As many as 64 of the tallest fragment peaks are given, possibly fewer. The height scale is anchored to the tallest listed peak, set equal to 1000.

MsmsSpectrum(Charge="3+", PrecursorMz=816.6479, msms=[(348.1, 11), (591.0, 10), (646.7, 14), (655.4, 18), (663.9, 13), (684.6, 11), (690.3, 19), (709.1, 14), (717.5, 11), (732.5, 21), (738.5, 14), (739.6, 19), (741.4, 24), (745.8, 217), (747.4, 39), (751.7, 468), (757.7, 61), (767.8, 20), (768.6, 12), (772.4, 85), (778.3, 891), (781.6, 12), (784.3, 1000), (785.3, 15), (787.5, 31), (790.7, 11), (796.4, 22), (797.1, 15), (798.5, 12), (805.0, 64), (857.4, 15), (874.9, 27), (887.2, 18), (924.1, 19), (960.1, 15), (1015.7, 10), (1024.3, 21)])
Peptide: EATNADREHGVES(ph)DS(ph)EEERK
ID confidence: 95%
Mods: phosphorylation on S13 and phosphorylation on S15
Formula: C89H144N30O47P2
Theoretical neutral mass: 2446.9275 Da
Mass error: -2.3 ppm
Explained intensity: 36%
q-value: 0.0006
Measured neutral mass: 2446.922 Da
Residues whose order the peaks leave open: E1-D14, S15-K20
Interpreted peaks:
y(12)-H3PO4(2+)	732.5
b(14)-H3PO4(2+)	747.4
y(12)-H2O(2+)	772.4
parent-H3PO4(3+)	784.3
b(14)(2+)	796.4
y(14)-H3PO4(2+)	874.9

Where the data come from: The material is from Arabidopsis thaliana. Experimental condition: material: guard cell protoplasts; extract: phosphopeptide enrichment (HAMMOC titania). The protease here was trypsin. The mass spectrometer was LTQ Orbitrap. Fragment tolerance: 0.5 m/z.